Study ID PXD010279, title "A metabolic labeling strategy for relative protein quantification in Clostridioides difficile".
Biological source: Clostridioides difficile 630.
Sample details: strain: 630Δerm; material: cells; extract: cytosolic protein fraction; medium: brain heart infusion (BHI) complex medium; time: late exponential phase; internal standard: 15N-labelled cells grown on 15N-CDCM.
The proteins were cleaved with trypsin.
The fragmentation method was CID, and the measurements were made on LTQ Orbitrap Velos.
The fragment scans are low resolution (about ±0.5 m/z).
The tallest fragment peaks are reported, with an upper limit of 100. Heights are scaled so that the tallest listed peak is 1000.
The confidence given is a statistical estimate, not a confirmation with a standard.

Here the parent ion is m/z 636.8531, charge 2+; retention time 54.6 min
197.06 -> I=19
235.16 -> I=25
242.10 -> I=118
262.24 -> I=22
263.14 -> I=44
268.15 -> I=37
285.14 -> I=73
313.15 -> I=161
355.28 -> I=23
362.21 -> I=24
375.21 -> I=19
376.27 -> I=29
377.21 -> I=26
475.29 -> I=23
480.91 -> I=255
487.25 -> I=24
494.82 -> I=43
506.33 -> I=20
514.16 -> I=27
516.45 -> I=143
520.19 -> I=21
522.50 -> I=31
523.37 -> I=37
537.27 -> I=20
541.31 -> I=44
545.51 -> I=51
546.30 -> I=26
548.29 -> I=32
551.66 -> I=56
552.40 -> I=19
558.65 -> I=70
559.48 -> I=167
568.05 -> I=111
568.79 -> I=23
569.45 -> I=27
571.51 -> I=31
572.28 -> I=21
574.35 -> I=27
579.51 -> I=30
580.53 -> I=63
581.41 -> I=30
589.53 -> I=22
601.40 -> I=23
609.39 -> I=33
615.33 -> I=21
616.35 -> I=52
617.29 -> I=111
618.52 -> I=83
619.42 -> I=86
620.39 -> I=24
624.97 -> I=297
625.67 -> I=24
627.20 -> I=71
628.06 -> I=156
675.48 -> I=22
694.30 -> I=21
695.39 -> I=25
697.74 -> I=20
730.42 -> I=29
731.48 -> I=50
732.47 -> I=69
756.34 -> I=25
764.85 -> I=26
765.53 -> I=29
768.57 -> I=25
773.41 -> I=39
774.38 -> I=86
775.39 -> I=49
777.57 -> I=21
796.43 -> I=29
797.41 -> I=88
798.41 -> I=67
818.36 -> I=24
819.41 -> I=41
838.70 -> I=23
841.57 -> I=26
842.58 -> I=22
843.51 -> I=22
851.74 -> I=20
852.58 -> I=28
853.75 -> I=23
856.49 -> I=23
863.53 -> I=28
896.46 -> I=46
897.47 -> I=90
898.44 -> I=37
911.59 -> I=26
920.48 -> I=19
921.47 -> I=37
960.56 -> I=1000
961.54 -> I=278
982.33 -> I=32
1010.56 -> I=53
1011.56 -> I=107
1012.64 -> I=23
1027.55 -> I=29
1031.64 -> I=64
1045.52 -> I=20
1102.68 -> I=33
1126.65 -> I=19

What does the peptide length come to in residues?
The peptide is 14 residues long.

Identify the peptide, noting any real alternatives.
GLAAPMGSILAGSK, firm

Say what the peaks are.
242.10 [b3]; 313.15 [b4]; 362.21 [y4]; 475.29 [y5]; 480.91 [y10^2]; 516.45 [y11^2]; 523.37 [b6-H2O]; 541.31 [b6]; 628.06 [parent-H2O^2]; 675.48 [y7]; 732.47 [y8]; 863.53 [y9]; 911.59 [b10]; 960.56 [y10]; 961.54 [y10 M+1]; 1011.56 [a12]; 1031.64 [y11]; 1102.68 [y12]; 1126.65 [b13]

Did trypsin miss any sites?
No, none.